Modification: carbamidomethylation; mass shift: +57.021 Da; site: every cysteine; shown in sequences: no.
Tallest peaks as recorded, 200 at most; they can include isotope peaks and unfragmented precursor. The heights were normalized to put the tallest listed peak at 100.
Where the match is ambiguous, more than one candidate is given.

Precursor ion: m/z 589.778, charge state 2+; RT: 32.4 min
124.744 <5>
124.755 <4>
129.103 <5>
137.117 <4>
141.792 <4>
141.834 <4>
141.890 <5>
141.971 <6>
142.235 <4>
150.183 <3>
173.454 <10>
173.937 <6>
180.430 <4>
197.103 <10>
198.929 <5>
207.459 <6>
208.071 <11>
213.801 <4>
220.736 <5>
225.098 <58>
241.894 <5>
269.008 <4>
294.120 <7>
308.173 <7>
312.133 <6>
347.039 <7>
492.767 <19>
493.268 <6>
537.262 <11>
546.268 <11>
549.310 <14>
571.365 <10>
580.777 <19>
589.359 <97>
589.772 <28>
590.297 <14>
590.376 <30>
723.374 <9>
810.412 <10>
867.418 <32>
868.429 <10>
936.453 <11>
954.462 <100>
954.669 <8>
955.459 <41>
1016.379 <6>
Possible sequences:
1. SHSGSSSPSPSR(+6.02) (prob. 99%)
Mods: a heavy SILAC label on R12
Formula: C39[13C]6H73N17O20
Calculated mass: 1177.5419 Da
Residues the ladder does not order: P8-R12
Annotated peaks:
- 954.462: y10
- 225.098: b2
- 955.459: y10 isotope
- 867.418: y9
- 580.777: parent-H2O++
- 549.310: y5
- 537.262: y11-H2O++
- 546.268: y11++
- 936.453: y10-H2O
- 197.103: a2
- 868.429: y9 isotope
- 810.412: y8
- 723.374: y7
- 294.120: b3-H2O
- 312.133: b3

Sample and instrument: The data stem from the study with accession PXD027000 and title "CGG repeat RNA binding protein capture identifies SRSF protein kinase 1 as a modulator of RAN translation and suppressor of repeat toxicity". This sample is of Homo sapiens origin. The study captures proteins bound to CGG repeat RNA inside cells to find regulators of repeat-associated non-AUG (RAN) translation in FXTAS. HEK293T cells were SILAC-labelled, with light cells expressing a PP7-tagged AUG-nLuc control RNA, medium cells a CGG100 repeat RNA and heavy cells a GGGGCC70 repeat RNA. Tagged RNAs were pulled down via FLAG-tagged PP7 coat protein under basal conditions or after thapsigargin-induced stress, in two independent experiments. Sample details: strain: HEK293T; material: cells; extract: FLAG pull-down of PP7-tagged RNA. Cleavage enzyme: trypsin. Peptides were fragmented with HCD and the spectra were recorded on Orbitrap Fusion.